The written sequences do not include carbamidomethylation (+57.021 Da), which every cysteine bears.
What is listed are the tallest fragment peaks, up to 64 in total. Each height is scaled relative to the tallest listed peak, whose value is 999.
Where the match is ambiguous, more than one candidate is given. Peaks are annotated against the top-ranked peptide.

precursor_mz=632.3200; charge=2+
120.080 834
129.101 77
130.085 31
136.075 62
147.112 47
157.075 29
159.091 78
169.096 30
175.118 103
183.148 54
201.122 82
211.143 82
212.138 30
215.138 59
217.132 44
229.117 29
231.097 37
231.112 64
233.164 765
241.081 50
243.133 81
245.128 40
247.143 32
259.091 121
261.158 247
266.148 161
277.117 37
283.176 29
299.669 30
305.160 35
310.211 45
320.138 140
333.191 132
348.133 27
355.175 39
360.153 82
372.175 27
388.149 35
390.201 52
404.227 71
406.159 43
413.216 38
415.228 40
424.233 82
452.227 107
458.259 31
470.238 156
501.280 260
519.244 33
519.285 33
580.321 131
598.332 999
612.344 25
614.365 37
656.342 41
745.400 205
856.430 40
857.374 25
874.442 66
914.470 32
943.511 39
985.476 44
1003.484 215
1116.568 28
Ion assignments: 120.080 -> immonium F, 129.101 -> y1-H2O, 130.085 -> y1-NH3, 147.112 -> y1, 159.091 -> immonium W, 169.096 -> int PA, 215.138 -> int LE-CO, 217.132 -> int FP-CO, 231.097 -> int EE-CO, 233.164 -> a2, 241.081 -> int EE-H2O, 243.133 -> int LE, 245.128 -> int FP, 259.091 -> int EE, 261.158 -> b2, 266.148 -> int PPA, 277.117 -> int EF, 299.669 -> y5++, 333.191 -> y2, 355.175 -> int PAW, 372.175 -> int LEE, 388.149 -> int EEF-H2O, 390.201 -> b3, 404.227 -> y3, 406.159 -> int EEF, 413.216 -> int FPPA, 452.227 -> int PPAW, 501.280 -> y4, 519.244 -> b4, 598.332 -> y5, 745.400 -> y6, 856.430 -> y7-H2O, 874.442 -> y7, 985.476 -> y8-H2O, 1003.484 -> y8, 1116.568 -> y9
What it could be: {"FLEEFPPAWK": "99%"}
Modifications: none | Calculated mass: 1262.6336 Da | Mass error: -6.4 ppm | Share of listed intensity explained: 77% | Bonds covered: 9 of 9 | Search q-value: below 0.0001 | From protein: NADH-quinone oxidoreductase subunit D (nuoD, A5FKI7) | Location: 195-204 | Protein's organism: Flavobacterium johnsoniae | Measured neutral mass: 1262.625 Da | Order not fixed by the main ion series: none

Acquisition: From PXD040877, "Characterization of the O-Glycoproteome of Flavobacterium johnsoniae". Biological source: Flavobacterium johnsoniae UW101. The study characterises the O-glycoproteome of the gliding Bacteroidota bacterium Flavobacterium johnsoniae, identifying glycosylation sites and the major glycan structure. Cells were fractionated into membrane (cell envelope), soluble and culture fluid fractions. Each fraction was separated by SDS-PAGE into 12 bands and analysed. Conditions of this sample: strain: UW101; material: soluble fraction; extract: SDS-PAGE gel bands, trypsin digest. Digested with trypsin. For these measurements the instrument was Orbitrap Fusion Lumos.